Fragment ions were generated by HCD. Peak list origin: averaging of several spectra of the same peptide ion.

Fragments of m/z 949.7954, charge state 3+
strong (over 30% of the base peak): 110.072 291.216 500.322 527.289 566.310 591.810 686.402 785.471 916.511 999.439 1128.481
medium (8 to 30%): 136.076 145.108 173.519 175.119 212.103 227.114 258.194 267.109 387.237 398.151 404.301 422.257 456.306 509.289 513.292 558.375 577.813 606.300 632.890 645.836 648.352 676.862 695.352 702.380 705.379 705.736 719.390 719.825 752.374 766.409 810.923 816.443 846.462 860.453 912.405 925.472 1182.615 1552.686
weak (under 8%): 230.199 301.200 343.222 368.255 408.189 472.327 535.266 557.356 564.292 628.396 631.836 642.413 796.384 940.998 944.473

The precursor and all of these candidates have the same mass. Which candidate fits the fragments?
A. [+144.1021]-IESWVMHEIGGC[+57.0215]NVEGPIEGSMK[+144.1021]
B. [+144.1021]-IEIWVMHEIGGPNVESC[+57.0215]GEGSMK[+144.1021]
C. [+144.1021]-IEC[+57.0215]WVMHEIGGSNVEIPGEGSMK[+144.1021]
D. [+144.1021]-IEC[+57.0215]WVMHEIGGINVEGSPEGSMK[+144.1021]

B

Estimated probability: 0.99
Peak assignments: y1 = 291.22; y2 = 422.26; y3 = 509.29; y4 = 566.31; y5 = 695.35; y6 = 752.37; y7 = 912.41; y8 = 999.44; y9 = 1128.48; y12++ = 719.83; y14 = 1552.69; b1 = 258.19; b2 = 387.24; b3 = 500.32; b4 = 686.40; b5 = 785.47; b6 = 916.51; b7++ = 527.29; b8 = 1182.62; b8++ = 591.81; b9++ = 648.35; b10++ = 676.86; b11++ = 705.38; b13++ = 810.92; b14++ = 860.45; a1 = 230.20; a3 = 472.33; int PN = 212.10; int HE = 267.11; int MHE = 398.15; imm. H = 110.07; whole tag = 145.11